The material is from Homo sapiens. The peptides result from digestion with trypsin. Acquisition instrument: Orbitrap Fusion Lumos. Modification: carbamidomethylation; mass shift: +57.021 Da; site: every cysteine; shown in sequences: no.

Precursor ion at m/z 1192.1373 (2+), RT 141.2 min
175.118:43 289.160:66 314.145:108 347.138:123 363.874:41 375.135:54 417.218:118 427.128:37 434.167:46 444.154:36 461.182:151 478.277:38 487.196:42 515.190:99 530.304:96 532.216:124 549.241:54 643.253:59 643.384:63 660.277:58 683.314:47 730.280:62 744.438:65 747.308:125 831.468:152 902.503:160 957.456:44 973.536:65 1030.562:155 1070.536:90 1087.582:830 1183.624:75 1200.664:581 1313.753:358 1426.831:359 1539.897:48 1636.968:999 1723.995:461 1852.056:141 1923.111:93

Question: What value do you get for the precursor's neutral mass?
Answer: A neutral mass of 2382.260 Da follows from (m/z − 1.00728) × 2.

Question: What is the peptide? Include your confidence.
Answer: NAQM(+15.99)AQSPILLLGGAASTLLQNR
Confidence in the match: confident, 99%

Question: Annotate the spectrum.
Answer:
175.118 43 y1
289.160 66 y2
314.145 108 b3
347.138 123 internal AQM(+15.99)
363.874 41 none
375.135 54 none
417.218 118 y3
427.128 37 none
434.167 46 internal M(+15.99)AQS
444.154 36 b4-17
461.182 151 b4
478.277 38 none
487.196 42 none
515.190 99 b5-17
530.304 96 y4
532.216 124 b5
549.241 54 none
643.253 59 b6-17
643.384 63 y5
660.277 58 b6
683.314 47 none
730.280 62 b7-17
744.438 65 y6
747.308 125 b7
831.468 152 y7
902.503 160 y8
957.456 44 b9
973.536 65 y9
1030.562 155 y10
1070.536 90 b10
1087.582 830 y11
1183.624 75 b11
1200.664 581 y12
1313.753 358 y13
1426.831 359 y14
1539.897 48 y15
1636.968 999 y16
1723.995 461 y17
1852.056 141 y18
1923.111 93 y19

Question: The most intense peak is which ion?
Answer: Peak m/z 1636.968 -> y16: the last 16 residues (PILLLGGAASTLLQNR), charge 1+.

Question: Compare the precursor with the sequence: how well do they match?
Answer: The calculated value is m/z 1192.1417, and the resulting error is -3.7 ppm.

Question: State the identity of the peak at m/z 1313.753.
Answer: For m/z 1313.753, the assignment is y13: the last 13 residues (LLGGAASTLLQNR), charge 1+.